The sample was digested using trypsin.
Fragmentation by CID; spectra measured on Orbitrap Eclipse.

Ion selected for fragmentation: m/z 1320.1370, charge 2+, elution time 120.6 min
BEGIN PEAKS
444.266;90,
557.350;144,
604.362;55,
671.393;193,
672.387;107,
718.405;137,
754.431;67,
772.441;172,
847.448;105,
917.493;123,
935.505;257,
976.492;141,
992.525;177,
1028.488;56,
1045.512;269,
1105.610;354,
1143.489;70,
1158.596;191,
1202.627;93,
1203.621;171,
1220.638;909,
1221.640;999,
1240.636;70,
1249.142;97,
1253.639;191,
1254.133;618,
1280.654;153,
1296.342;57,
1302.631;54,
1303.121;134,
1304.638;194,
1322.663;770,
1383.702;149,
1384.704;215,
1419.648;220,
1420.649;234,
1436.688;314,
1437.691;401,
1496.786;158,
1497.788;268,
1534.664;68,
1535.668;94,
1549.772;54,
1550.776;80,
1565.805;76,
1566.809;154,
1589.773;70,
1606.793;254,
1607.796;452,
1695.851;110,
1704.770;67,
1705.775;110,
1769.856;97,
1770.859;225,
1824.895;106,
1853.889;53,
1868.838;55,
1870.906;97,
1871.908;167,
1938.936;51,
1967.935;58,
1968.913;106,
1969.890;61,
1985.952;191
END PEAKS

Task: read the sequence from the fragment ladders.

For the precursor at m/z 1320.1370 in charge state 2+, the neutral mass is 2638.259 Da.

Reading the y ions from the C-terminus, with water plus a proton (19.018) as the start:
y 604.362: +585.344 = a stretch that the mass alone does not identify
y 718.405: +114.043 = N
y 847.448: +129.043 = E
y 976.492: +129.044 = E
y 1143.489: +166.997 = S(+79.97)
y 1419.648: +276.159 = perhaps L/I + Y (order unknown)
y 1534.664: +115.016 = D
y 1704.770: +170.106 = perhaps A + V, or G + L/I (order unknown)
Subtract the last y ion from the whole peptide (MH+): 934.50 = a stretch that the mass alone does not identify

The b ions, taken from the N-terminus, build up from a proton (1.007):
b2 444.266: +443.259 = perhaps D + V, after taking off the terminal +229.16 (order unknown)
b3 557.350: +113.084 = L/I
b4 671.393: +114.043 = N
b5 772.441: +101.048 = T
b6 935.505: +163.064 = Y
b7 992.525: +57.020 = G
b8 1105.610: +113.085 = L/I
b9 1220.638: +115.028 = D
b10 1383.702: +163.064 = Y
b11 1496.786: +113.084 = L/I

Partial sequence: <gap 443.259>LNTYGLDYLS(+79.97)EEN<gap 585.344>. L = Leu or Ile.

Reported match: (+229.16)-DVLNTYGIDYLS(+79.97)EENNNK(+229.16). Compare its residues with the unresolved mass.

The gap of 443.259 is (+229.16)-DV, calculated 443.258.
The gap of 585.344 is NNK(+229.16), calculated 585.344.
Whole peptide: calculated 2638.257 Da, measured 2638.259.

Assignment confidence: high, 99%
Assigned peaks:
* 604.362 = y3
* 718.405 = y4
* 847.448 = y5
* 976.492 = y6
* 1143.489 = y7
* 1419.648 = y9
* 1534.664 = y10
* 1704.770 = y12
* 444.266 = b2
* 557.350 = b3
* 671.393 = b4
* 772.441 = b5
* 935.505 = b6
* 992.525 = b7
* 1105.610 = b8
* 1220.638 = b9
* 1383.702 = b10
* 1496.786 = b11
* 1045.512 = y7-H3PO4
* 1158.596 = y8-H3PO4
* 1436.688 = y10-H3PO4
* 1549.772 = y11-H3PO4
* 1606.793 = y12-H3PO4
* 1769.856 = y13-H3PO4
* 1870.906 = y14-H3PO4
* 754.431 = b5-H2O
* 917.493 = b6-H2O
* 1202.627 = b9-H2O
* 1203.621 = b9-NH3
* 1565.805 = b12-H3PO4
* 1221.640 = b9 isotope
* 1384.704 = b10 isotope
* 1420.649 = y9 isotope
* 1437.691 = y10-H3PO4 isotope
* 1497.788 = b11 isotope
* 1535.668 = y10 isotope
* 1550.776 = y11-H3PO4 isotope
* 1607.796 = y12-H3PO4 isotope
* 1705.775 = y12 isotope
* 1871.908 = y14-H3PO4 isotope